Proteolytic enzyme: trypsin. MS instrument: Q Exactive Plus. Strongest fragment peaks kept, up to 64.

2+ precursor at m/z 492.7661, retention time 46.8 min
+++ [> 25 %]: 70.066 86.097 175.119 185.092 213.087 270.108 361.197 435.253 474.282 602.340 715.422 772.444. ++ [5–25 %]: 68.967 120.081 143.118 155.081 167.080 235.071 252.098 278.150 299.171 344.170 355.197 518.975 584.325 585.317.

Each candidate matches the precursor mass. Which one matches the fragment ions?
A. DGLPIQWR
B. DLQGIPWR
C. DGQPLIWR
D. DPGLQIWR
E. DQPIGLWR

Best fit: D

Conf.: 99%
Fragment ions: [(70.066, "imm(P)"), (86.097, "imm(L/I)"), (155.081, "int. PG"), (175.119, "y1"), (185.092, "a2"), (213.087, "b2"), (252.098, "b3-H2O"), (270.108, "b3"), (299.171, "int. GLQ"), (344.170, "y2-NH3"), (361.197, "y2"), (435.253, "y7^2"), (474.282, "y3"), (584.325, "y4-H2O"), (585.317, "y4-NH3"), (602.340, "y4"), (715.422, "y5"), (772.444, "y6")]